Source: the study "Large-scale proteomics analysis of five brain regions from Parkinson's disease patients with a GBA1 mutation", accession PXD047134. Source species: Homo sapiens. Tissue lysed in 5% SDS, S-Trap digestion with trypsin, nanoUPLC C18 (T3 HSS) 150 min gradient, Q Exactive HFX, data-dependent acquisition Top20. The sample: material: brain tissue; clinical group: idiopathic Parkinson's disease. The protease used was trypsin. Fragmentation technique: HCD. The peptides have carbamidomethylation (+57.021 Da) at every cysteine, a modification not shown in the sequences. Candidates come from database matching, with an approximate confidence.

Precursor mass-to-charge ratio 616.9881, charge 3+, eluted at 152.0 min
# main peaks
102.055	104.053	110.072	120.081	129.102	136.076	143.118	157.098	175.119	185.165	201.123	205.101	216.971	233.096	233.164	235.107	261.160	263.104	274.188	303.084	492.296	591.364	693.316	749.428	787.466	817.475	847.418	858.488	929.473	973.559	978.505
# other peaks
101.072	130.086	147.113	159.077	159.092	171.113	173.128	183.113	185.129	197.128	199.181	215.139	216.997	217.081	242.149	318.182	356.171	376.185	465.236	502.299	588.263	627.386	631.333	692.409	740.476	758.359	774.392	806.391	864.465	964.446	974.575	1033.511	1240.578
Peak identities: 175.119 y1; 492.296 y4; 591.364 y5; 692.409 y6; 749.428 y7; 864.465 y8; 978.505 y9; 233.096 b2; 588.263 b5; 758.359 b7; 1240.578 b12-H2O; 205.101 a2; 318.182 internal GIF; 356.171 internal AFH; 104.053 immonium M; 110.072 immonium H; 120.081 immonium F
Possible peptides:
1. TMAFHGLLNDGTVGIFR, 99%
Modified residues: none
Formula: C83H129N23O23S
Explained intensity: 34%
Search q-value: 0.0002
Stretches of unproven order: T1-M2, A3-H5, G6-L7, G14-F16